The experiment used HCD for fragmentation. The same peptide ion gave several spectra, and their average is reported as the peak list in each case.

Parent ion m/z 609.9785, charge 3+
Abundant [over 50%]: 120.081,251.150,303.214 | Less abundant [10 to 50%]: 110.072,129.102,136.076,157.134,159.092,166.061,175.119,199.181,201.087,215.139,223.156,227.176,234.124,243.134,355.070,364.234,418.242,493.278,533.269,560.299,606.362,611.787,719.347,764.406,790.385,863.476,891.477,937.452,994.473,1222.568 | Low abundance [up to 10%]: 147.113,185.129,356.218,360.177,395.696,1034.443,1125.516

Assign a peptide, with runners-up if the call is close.
1. LHIIEPMGFAWDDKR - firm

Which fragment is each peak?
175.119 -> y1 | 303.214 -> y2 | 418.242 -> y3 | 533.269 -> y4 | 719.347 -> y5 | 360.177 -> y5++ | 790.385 -> y6 | 395.696 -> y6++ | 937.452 -> y7 | 994.473 -> y8 | 1125.516 -> y9 | 1222.568 -> y10 | 611.787 -> y10++ | 251.150 -> b2 | 364.234 -> b3 | 606.362 -> b5 | 891.477 -> b8 | 223.156 -> a2 | 863.476 -> a8 | 199.181 -> internal-II-CO | 215.139 -> internal-IE-CO | 227.176 -> internal-II | 243.134 -> internal-IE | 356.218 -> internal-IIE | 493.278 -> internal-HIIE | 110.072 -> immonium H | 120.081 -> immonium F | 159.092 -> immonium W

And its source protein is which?
tRNA (cytidine(34)-2'-O)-methyltransferase (trmL, P0AGJ7), residues 29 to 43.

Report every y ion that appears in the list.
y1, y2, y3, y4, y5, y6, y7, y8, y9 and y10.

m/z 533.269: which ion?
The identity of the m/z 533.269 peak is y4: the last 4 residues (DDKR), charge 1+.